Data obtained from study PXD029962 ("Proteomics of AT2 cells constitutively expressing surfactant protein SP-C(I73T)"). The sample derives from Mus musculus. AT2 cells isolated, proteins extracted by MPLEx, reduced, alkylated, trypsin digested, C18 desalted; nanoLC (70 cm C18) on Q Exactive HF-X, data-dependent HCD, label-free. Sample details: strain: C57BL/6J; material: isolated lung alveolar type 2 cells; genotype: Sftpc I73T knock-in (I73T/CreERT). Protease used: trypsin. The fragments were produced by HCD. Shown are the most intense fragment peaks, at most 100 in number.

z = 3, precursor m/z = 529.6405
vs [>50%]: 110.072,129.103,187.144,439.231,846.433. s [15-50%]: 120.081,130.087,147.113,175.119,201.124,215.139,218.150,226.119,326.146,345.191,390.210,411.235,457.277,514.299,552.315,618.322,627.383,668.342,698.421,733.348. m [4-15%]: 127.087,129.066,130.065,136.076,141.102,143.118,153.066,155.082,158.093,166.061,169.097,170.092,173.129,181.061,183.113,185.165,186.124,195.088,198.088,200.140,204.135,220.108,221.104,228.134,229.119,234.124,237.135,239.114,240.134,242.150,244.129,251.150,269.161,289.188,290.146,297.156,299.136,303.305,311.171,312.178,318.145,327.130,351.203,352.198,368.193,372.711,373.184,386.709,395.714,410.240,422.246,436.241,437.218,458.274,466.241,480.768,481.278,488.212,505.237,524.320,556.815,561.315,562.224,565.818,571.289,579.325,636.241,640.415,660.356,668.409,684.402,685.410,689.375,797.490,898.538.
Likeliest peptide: QS[Dehydrated]GAIIHTVALGPAAAK - 0.50 or QSGAIIHT[Dehydrated]VALGPAAAK - 0.10
The peaks do not settle the modification site.
Precursor neutral mass: 1585.900 Da
Peak identities under the best match: [(110.072, "imm(H)"), (129.103, "y1-H2O+"), (130.087, "y1-NH3+"), (147.113, "y1+"), (170.092, "a2+"), (181.061, "b2-NH3+"), (198.088, "b2+"), (200.140, "y2-H2O+"), (201.124, "y2-NH3+"), (218.150, "y2+"), (226.119, "internal-GPA"), (240.134, "internal-PAA"), (242.150, "internal-GAI"), (289.188, "y3+"), (297.156, "internal-GPAA"), (311.171, "internal-S[Dehydrated]GAI"), (326.146, "b4+"), (345.191, "b7++"), (352.198, "internal-IHT"), (386.709, "b8-H2O++"), (395.714, "b8++"), (411.235, "a5+"), (436.241, "b9-H2O++"), (439.231, "b5+"), (457.277, "y5+"), (480.768, "b10++"), (514.299, "y6+"), (524.320, "a6+"), (552.315, "b6+"), (556.815, "b12-H2O++"), (565.818, "b12++"), (627.383, "y7+"), (689.375, "b7+"), (698.421, "y8+"), (797.490, "y9+"), (898.538, "y10+")]